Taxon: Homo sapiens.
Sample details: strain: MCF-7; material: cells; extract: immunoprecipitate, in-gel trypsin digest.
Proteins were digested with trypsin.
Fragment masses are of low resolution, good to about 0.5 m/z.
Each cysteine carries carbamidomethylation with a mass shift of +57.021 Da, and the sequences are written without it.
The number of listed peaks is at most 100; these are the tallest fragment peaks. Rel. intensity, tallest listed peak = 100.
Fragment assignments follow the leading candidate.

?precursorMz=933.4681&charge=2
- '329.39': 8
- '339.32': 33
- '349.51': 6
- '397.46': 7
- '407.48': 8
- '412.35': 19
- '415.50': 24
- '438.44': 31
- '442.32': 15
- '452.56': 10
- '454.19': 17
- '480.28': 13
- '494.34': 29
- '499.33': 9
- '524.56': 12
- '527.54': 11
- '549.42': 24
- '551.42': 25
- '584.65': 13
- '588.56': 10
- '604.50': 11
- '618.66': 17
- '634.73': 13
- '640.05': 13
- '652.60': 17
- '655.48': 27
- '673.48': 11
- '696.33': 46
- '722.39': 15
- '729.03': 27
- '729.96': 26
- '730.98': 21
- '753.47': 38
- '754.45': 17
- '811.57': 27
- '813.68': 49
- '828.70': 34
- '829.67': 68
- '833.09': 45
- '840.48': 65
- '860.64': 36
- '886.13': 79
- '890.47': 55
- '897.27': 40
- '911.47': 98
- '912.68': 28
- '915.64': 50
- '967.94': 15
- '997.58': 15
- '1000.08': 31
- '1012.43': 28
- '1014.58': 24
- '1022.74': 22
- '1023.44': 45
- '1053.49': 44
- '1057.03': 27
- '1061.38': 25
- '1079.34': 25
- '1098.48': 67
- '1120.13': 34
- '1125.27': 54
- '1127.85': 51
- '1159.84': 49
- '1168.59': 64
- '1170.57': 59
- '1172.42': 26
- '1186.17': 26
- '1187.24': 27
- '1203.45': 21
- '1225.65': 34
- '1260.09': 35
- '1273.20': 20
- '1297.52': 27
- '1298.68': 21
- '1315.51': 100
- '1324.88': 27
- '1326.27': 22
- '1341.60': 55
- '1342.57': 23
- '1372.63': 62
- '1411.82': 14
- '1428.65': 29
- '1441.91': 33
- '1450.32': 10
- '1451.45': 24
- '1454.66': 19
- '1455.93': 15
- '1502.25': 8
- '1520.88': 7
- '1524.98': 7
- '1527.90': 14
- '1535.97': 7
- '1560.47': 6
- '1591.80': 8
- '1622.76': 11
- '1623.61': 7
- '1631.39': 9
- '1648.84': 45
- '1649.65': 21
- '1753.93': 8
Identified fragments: 1315.51: y11, 1168.59: y10, 1372.63: b12, 1170.57: b10, 813.68: b7, 696.33: y6, 1648.84: b14, 1053.49: y9, 860.64: b15(2+), 828.70: y14(2+), 339.32: b3, 438.44: b4, 494.34: y4, 1428.65: y12, 1297.52: y11-18, 811.57: y7, 551.42: b5, 1649.65: b14 M+1, 1298.68: y11-18 M+1, 1527.90: y13, 527.54: y9(2+), 329.39: y3-18
Interpretation: [+26.0157]-LAQVIFDKNDSDFEAK (high, 85%)
Mods: an acetaldehyde adduct on the N-terminus
Calculated monoisotopic mass: 1864.9207 Da
Share of listed intensity explained: 29%
Bond coverage: 11 of 15
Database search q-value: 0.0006
Source protein: Ubiquitin-associated protein 2 (UBAP2, Q5T6F2)
Precursor neutral mass: 1864.922 Da
Order not shown by the fragments: L1-A2, K8-N9, S11-D12, F13-E14